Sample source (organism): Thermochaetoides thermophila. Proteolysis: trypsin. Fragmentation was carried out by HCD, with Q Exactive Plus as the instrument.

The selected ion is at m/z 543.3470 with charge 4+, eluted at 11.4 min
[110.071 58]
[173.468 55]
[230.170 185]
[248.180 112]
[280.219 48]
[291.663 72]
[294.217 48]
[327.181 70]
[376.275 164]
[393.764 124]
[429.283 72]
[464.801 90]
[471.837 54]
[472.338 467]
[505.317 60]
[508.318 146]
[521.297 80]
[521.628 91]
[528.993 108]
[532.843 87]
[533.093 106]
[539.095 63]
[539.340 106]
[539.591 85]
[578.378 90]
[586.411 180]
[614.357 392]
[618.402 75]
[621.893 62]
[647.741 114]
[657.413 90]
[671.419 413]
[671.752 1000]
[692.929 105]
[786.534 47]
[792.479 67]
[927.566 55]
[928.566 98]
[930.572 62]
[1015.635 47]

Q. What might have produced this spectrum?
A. [TMT6plex]-K[TMT6plex]AQAASPDK[TMT6plex]PLK[TMT6plex] - 0.99

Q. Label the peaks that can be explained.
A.
230.170: intact tag
294.217: b1++
376.275: y1
393.764: b3++
429.283: b4++
464.801: b5++
472.338: y4++
508.318: b6++
528.993: b9+++
539.095: precursor-NH3++++
578.378: y6++
586.411: y3
614.357: b8++
621.893: y7++
657.413: y8++
692.929: y9++
792.479: y11++
1015.635: b6